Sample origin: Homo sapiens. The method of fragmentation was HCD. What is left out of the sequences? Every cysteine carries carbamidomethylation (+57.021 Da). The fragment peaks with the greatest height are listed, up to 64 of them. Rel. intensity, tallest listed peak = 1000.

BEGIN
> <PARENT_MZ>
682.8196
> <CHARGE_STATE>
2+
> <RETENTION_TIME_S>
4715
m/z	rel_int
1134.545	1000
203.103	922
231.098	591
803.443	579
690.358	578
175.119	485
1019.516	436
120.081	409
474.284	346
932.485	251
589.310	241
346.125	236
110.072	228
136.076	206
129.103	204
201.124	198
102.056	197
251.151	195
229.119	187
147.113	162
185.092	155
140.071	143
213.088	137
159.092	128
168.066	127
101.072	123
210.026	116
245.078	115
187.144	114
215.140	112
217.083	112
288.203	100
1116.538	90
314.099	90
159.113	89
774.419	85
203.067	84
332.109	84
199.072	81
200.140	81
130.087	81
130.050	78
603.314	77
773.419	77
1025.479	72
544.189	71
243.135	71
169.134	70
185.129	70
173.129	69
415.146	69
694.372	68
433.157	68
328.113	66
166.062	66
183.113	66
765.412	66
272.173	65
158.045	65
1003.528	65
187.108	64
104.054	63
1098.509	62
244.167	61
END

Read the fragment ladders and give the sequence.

Since the precursor at m/z 682.8196 has charge 2+, its neutral mass is 1363.625 Da.

We read the y series from the C-terminus, starting from water plus a proton (19.018):
y1 175.119: +156.101 = R
y2 288.203: +113.084 = L/I
y3 474.284: +186.081 = W
y4 589.310: +115.026 = D
y5 690.358: +101.048 = T
y6 803.443: +113.085 = L/I
y7 932.485: +129.042 = E
y8 1019.516: +87.031 = S
y9 1134.545: +115.029 = D
From: last y ion; to: whole peptide (MH+); difference: 230.09 = possibly E + T (order not shown)

b series, reading in from the N-terminus, initial value a proton (1.007):
b2 231.098: +230.091 = possibly E + T, or M + V (order not shown)
b3 346.125: +115.027 = D
b4 433.157: +87.032 = S

The steps fix [230.091]DSELTDWLR, where a mass stands for residues that they leave open. L is written for L/I.

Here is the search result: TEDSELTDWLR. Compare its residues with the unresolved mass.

The gap of 230.091 is TE, calculated 230.090.
Total: 1363.626 Da calculated, 1363.625 Da from the precursor.

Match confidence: near certain, 99%
Fragment annotation:
- 175.119: y_1 +R
- 288.203: y_2 +L
- 474.284: y_3 +W
- 589.310: y_4 +D
- 690.358: y_5 +T
- 803.443: y_6 +L
- 932.485: y_7 +E
- 1019.516: y_8 +S
- 1134.545: y_9 +D
- 231.098: b_2 +TE
- 346.125: b_3 +D
- 433.157: b_4 +S
- 1116.538: y_9-H2O
- 213.088: b_2-H2O
- 328.113: b_3-H2O
- 415.146: b_4-H2O
- 544.189: b_5-H2O
- 203.103: a_2
- 187.144: internal LT-CO
- 199.072: internal SE-H2O
- 203.067: internal DS
- 215.140: internal LT
- 217.083: internal SE
- 243.135: internal EL
- 245.078: internal ED
- 314.099: internal EDS-H2O
- 332.109: internal EDS
- 102.056: immonium E
- 159.092: immonium W